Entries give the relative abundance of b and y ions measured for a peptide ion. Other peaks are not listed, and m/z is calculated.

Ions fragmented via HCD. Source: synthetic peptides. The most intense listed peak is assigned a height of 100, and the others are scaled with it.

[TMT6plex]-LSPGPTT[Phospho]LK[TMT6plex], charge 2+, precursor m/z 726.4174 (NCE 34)
x=343.254 y=74 "b1"
x=376.276 y=62 "y1"
x=430.286 y=100 "b2"
x=489.360 y=49 "y2"
x=511.778 y=4 "y7++"
x=555.294 y=4 "y8++"
x=868.474 y=2 "y5"
x=1022.548 y=8 "y7"

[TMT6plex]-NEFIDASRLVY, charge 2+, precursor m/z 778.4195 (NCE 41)
x=182.081 y=6 "y1"
x=281.150 y=5 "y2"
x=344.213 y=39 "b1"
x=473.256 y=78 "b2"
x=550.335 y=7 "y4"
x=581.806 y=35 "b8++"
x=620.324 y=86 "b3"
x=637.367 y=8 "y5"
x=638.348 y=7 "b9++"
x=687.883 y=5 "b10++"
x=708.404 y=100 "y6"
x=733.408 y=32 "b4"
x=823.431 y=11 "y7"
x=848.435 y=95 "b5"
x=919.472 y=22 "b6"
x=936.515 y=7 "y8"
x=1006.504 y=15 "b7"
x=1083.583 y=15 "y9"
x=1212.626 y=7 "y10"

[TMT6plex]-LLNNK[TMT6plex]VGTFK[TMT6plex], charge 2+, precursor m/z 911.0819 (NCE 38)
x=343.254 y=100 "b1"
x=376.276 y=100 "y1"
x=456.338 y=43 "b2"
x=521.345 y=11 "b5++"
x=523.344 y=32 "y2"
x=569.373 y=18 "y6++"
x=570.381 y=31 "b3"
x=624.392 y=22 "y3"
x=626.395 y=19 "y7++"
x=681.413 y=76 "y4"
x=683.416 y=19 "y8++"
x=684.424 y=20 "b4"
x=739.958 y=32 "y9++"
x=780.482 y=48 "y5"
x=1041.682 y=69 "b5"
x=1137.740 y=18 "y6"
x=1140.750 y=28 "b6"
x=1365.825 y=20 "y8"

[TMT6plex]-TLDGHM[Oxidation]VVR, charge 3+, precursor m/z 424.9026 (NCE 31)
x=175.119 y=23 "y1"
x=274.187 y=10 "y2"
x=329.179 y=12 "y5++"
x=331.218 y=9 "b1"
x=357.689 y=19 "y6++"
x=373.256 y=38 "y3"
x=377.208 y=41 "b5++"
x=444.302 y=12 "b2"
x=450.726 y=13 "b6++"
x=471.745 y=1 "y8++"
x=500.260 y=4 "b7++"
x=520.291 y=28 "y4"
x=559.329 y=82 "b3"
x=616.350 y=100 "b4"
x=753.409 y=4 "b5"
x=829.398 y=1 "y7"

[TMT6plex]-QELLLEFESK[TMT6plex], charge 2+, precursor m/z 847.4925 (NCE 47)
x=358.229 y=61 "b1"
x=376.276 y=15 "y1"
x=463.308 y=20 "y2"
x=487.271 y=100 "b2"
x=592.350 y=5 "y3"
x=600.355 y=46 "b3"
x=713.440 y=23 "b4"
x=739.419 y=5 "y4"
x=826.524 y=6 "b5"
x=868.461 y=3 "y5"
x=955.566 y=4 "b6"
x=981.545 y=2 "y6"

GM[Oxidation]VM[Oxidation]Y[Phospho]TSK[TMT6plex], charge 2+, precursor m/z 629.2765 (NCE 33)
x=205.064 y=67 "b2"
x=304.133 y=34 "b3"
x=376.276 y=27 "y1"
x=451.168 y=15 "b4"
x=463.308 y=64 "y2"
x=477.714 y=67 "y5++"
x=527.248 y=100 "y6++"
x=564.355 y=81 "y3"
x=600.766 y=5 "y7++"
x=694.198 y=7 "b5"
x=807.385 y=94 "y4"
x=954.421 y=37 "y5"
x=1053.489 y=11 "y6"

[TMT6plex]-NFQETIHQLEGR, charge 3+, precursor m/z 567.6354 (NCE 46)
x=175.119 y=35 "y1"
x=232.140 y=73 "y2"
x=344.213 y=100 "b1"
x=361.183 y=25 "y3"
x=370.196 y=10 "y6++"
x=474.267 y=48 "y4"
x=491.282 y=86 "b2"
x=550.290 y=2 "b7++"
x=602.326 y=59 "y5"
x=614.320 y=2 "b8++"
x=619.340 y=83 "b3"
x=679.347 y=3 "y11++"
x=739.385 y=44 "y6"
x=748.383 y=93 "b4"
x=849.430 y=43 "b5"
x=852.469 y=8 "y7"
x=953.516 y=7 "y8"
x=962.514 y=6 "b6"
x=1082.559 y=3 "y9"
x=1210.617 y=1 "y10"

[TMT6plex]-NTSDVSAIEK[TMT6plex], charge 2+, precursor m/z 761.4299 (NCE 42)
x=344.213 y=33 "b1"
x=376.276 y=77 "y1"
x=445.261 y=13 "b2"
x=505.318 y=39 "y2"
x=532.293 y=13 "b3"
x=618.402 y=25 "y3"
x=647.320 y=100 "b4"
x=689.440 y=12 "y4"
x=746.388 y=19 "b5"
x=776.472 y=23 "y5"
x=833.420 y=32 "b6"
x=875.540 y=19 "y6"
x=904.457 y=27 "b7"
x=1017.541 y=14 "b8"
x=1146.584 y=7 "b9"
x=1178.647 y=5 "y9"